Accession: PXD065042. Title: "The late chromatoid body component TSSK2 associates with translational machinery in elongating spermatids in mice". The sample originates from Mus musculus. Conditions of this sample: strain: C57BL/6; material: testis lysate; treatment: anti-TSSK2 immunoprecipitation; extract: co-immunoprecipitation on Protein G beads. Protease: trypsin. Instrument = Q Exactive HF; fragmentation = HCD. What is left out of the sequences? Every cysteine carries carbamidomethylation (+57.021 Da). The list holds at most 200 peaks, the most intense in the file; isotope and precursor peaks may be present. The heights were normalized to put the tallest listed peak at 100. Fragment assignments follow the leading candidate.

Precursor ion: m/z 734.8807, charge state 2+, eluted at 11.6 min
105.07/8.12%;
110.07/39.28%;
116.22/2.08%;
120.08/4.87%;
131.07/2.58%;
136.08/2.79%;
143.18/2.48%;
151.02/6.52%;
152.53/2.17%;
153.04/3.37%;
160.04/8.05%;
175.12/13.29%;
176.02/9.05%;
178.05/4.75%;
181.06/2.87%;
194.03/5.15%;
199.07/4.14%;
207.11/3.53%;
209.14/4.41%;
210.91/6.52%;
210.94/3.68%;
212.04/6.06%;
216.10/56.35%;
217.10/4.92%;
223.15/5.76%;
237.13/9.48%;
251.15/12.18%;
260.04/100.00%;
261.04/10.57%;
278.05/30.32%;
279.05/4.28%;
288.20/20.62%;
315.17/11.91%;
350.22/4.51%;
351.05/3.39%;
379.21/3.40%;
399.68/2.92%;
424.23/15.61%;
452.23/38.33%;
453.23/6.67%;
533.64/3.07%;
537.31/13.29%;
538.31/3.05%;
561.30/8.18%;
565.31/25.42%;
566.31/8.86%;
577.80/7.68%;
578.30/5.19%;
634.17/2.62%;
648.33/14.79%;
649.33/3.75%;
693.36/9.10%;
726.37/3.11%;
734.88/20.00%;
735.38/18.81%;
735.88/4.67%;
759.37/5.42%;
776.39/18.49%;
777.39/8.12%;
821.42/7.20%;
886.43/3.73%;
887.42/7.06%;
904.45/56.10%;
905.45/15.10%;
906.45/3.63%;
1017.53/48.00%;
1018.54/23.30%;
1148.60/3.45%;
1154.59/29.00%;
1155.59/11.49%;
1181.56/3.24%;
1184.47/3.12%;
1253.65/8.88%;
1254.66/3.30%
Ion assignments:
175.12 y1 +R
288.20 y2 +L
561.30 y5 +GSE
648.33 y6 +S
776.39 y7 +Q
904.45 y8 +Q
1017.53 y9 +L
1154.59 y10 +H
577.80 y10++
1253.65 y11 +V
216.10 b2 +SQ
315.17 b3 +V
452.23 b4 +H
565.31 b5 +L
693.36 b6 +Q
821.42 b7 +Q
1181.56 b11
759.37 y7-NH3
886.43 y8-H2O
887.42 y8-NH3
199.07 b2-NH3
424.23 a4
537.31 a5
726.37 precursor-NH3++
734.88 precursor++
209.14 int. VH-CO
223.15 int. HL-CO
237.13 int. VH
251.15 int. HL
350.22 int. VHL
379.21 int. HLQ
110.07 H immonium
217.10 b2 iso1
453.23 b4 iso1
566.31 b5 iso1
578.30 y10++ iso1
905.45 y8 iso1
906.45 y8 iso2
1018.54 y9 iso1
1155.59 y10 iso1
Proposed sequence: SQVHLQQSGSELR (prob. 0.99)
PTMs: none | Elemental formula: C60H101N21O22 | Intensity explained: 68% | Bond coverage: 9 of 12 | Specificity: one end was not made by the enzyme | Stretches of unproven order: S1-Q2, G9-E11